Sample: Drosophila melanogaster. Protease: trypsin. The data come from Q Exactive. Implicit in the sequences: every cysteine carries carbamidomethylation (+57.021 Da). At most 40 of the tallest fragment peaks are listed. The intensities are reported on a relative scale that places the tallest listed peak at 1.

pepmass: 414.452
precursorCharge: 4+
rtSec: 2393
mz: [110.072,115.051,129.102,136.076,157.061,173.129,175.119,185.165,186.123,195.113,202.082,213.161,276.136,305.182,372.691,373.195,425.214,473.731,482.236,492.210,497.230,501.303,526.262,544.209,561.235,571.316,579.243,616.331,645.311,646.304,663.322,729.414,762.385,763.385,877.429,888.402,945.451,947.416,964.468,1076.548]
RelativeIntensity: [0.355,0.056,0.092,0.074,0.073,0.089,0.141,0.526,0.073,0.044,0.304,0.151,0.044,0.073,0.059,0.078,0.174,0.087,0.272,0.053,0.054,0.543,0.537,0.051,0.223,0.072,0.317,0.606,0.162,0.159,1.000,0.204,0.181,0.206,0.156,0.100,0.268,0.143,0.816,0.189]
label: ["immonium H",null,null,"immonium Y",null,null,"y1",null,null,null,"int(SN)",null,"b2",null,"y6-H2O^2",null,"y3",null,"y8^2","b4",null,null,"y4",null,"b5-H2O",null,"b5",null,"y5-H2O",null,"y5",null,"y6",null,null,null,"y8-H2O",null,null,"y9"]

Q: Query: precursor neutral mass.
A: 1653.779 Da, i.e. (m/z − 1.00728) × 4.

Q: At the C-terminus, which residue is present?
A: Arginine, written R.

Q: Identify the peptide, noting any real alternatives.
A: KM(ox)ESSLSNVHTSYR [99%]